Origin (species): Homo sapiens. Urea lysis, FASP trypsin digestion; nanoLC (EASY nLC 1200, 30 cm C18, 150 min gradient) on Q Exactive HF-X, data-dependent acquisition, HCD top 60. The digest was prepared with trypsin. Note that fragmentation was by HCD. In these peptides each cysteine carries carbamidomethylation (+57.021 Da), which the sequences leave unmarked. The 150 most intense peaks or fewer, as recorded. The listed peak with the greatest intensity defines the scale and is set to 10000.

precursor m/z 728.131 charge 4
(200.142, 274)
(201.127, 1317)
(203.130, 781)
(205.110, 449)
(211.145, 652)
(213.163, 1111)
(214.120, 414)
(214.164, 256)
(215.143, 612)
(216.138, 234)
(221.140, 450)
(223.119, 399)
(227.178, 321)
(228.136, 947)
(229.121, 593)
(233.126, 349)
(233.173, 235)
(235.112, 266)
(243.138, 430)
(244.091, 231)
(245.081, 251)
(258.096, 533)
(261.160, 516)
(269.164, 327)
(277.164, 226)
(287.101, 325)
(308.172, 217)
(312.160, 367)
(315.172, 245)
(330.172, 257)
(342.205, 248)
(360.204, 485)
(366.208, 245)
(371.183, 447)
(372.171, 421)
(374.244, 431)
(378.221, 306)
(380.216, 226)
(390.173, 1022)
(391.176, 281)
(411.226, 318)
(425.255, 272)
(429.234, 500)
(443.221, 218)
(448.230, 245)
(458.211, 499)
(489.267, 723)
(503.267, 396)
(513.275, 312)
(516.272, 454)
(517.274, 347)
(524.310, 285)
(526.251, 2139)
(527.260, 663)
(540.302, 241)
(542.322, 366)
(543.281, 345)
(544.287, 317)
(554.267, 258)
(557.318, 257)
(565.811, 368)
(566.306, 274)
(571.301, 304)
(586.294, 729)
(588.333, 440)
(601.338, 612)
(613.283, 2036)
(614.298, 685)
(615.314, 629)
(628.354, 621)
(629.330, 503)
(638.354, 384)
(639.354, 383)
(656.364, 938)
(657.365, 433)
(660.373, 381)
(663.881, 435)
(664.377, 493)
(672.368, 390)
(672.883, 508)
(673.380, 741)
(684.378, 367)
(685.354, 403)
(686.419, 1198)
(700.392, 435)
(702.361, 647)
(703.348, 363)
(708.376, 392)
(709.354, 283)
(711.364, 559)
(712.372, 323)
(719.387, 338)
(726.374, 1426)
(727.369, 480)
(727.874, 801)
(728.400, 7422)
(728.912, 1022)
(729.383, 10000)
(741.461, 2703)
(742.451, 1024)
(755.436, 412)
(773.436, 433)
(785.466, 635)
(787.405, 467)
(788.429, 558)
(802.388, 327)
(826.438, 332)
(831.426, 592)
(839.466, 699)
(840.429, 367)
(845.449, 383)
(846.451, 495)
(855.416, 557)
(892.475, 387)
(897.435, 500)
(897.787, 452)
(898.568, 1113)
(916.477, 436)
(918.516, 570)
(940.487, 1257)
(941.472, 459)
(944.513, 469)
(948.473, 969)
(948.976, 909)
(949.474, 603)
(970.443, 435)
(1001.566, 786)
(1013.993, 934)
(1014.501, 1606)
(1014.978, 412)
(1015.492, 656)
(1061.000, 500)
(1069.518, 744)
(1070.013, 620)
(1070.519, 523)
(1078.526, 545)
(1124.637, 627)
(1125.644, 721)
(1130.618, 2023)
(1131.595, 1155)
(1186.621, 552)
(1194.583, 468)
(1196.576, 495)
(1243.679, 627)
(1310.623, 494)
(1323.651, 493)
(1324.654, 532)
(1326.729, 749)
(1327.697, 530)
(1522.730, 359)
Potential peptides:
- VLESINVQMDENTLHEILNEVDLNK 99%
Modifications: none; Formula: C124H205N33O45S; Cleavages seen: 17 of 24; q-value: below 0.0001; Organism: Homo sapiens; Neutral mass: 2908.495 Da; Residues the ladder does not order: V1-L2, D10-E11, T13-H15, E16-I17, N19-E20, N24-K25
Explained peaks: 261.160 -> y2; 374.244 -> y3; 489.267 -> y4; 588.333 -> y5; 831.426 -> y7; 944.513 -> y8; 1186.621 -> y10; 513.275 -> y13 3+; 826.438 -> y14 2+; 948.473 -> y16 2+; 1013.993 -> y17 2+; 213.163 -> b2; 342.205 -> b3; 429.234 -> b4; 542.322 -> b5; 656.364 -> b6; 755.436 -> b7; 571.301 -> y5-NH3; 1069.518 -> y18-NH3 2+; 411.226 -> b4-H2O; 524.310 -> b5-H2O; 638.354 -> b6-H2O; 214.164 -> b2 isotope; 657.365 -> b6 isotope; 948.976 -> y16 2+ isotope; 949.474 -> y16 2+ 2nd isotope; 1014.501 -> y17 2+ isotope; 1070.013 -> y18-NH3 2+ isotope; 1070.519 -> y18-NH3 2+ 2nd isotope